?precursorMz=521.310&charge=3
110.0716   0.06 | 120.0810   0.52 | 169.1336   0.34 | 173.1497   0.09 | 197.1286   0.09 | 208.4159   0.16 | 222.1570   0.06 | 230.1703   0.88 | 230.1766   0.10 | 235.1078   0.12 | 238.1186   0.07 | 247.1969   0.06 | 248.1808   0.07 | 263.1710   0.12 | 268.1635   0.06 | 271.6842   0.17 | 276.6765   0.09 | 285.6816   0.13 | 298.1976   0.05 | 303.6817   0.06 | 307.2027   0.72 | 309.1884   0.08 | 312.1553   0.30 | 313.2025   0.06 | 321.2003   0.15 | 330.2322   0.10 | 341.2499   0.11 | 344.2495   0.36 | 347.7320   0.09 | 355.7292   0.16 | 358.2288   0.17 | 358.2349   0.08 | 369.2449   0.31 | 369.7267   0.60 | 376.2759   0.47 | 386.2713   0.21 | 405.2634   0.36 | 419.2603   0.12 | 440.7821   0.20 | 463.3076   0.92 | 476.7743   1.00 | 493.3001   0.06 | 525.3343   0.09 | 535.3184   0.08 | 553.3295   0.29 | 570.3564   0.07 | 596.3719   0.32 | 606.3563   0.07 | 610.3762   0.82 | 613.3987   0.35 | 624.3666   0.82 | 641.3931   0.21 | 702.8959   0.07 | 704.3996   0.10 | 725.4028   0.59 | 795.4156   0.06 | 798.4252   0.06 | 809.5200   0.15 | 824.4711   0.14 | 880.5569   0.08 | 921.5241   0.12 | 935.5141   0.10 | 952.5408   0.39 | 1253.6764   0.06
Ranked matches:
1. [+229.1629]-RPSAPVDFSK[+229.1629] (99%)
PTMs: a TMT 6/10/11-plex tag on the N-terminus and a TMT 6/10/11-plex tag on K10
Explained intensity: 66%
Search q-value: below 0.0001
Taxon: Homo sapiens
Measured neutral mass: 1560.908 Da
Peak labels: immonium F = 120.0810 | int(PV-CO) = 169.1336 | int(PV) = 197.1286 | tag ion = 230.1703 | int(FS) = 235.1078 | int(APV) = 268.1635 | b3-H2O²⁺ = 276.6765 | b3²⁺ = 285.6816 | int(PVD) = 312.1553 | b4²⁺ = 321.2003 | b5²⁺ = 369.7267 | y1 = 376.2759 | b1 = 386.2713 | b6²⁺ = 419.2603 | y2 = 463.3076 | b7²⁺ = 476.7743 | b3-NH3 = 553.3295 | b3 = 570.3564 | y3 = 610.3762 | a4 = 613.3987 | b4-NH3 = 624.3666 | b4 = 641.3931 | y4 = 725.4028 | y5 = 824.4711 | y6 = 921.5241 | b7-NH3 = 935.5141 | b7 = 952.5408

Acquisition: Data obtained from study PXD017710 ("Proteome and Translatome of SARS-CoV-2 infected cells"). In terms of species, the sample is from Homo sapiens. Proteolysis: trypsin. The spectra come from Q Exactive HF, and fragmentation was by HCD.